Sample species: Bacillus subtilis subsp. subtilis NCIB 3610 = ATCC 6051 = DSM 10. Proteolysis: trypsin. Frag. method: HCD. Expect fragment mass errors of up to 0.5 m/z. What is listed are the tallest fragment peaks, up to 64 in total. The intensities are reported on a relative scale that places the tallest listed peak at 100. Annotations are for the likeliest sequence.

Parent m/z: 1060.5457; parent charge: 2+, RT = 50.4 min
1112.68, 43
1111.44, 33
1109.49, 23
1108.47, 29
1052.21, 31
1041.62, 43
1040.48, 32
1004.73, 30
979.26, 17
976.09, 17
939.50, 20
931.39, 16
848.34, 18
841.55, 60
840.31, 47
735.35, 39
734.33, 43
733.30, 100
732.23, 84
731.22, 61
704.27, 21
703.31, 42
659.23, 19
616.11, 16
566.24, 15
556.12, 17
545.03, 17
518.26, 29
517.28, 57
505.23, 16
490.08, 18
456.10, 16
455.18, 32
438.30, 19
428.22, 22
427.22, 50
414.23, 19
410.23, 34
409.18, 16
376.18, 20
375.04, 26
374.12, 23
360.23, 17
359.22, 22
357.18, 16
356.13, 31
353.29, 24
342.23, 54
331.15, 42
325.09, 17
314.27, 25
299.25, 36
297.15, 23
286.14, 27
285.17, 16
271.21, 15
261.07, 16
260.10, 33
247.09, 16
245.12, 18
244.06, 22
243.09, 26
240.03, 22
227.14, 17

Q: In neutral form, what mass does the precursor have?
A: 2119.077 Da, calculated as (m/z − 1.00728) × 2.

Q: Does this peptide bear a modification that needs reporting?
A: Negative.

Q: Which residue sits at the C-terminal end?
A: K, lysine.

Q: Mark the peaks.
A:
260.10	y2
331.15	y3
517.28	y4
703.31	y6
840.31	y7
939.50	y8
1040.48	y9
1111.44	y10
356.13	b4
455.18	b5
731.22	b7
243.09	y2-NH3
566.24	b6-H2O
271.21	a3
427.22	a5
556.12	a6 or y10 2+
704.27	y6 isotope

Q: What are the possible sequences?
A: IGQGVEFDYATVHSVWAIK [0.99]

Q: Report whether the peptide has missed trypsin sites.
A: None present.

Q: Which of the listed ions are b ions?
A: b4, b5 and b7.

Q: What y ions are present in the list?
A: y2, y3, y4, y6, y7, y8, y9 and y10.

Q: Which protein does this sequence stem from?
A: Carbamoyl phosphate synthase pyrimidine-specific large chain (pyrAB, P25994), residues 564 to 582.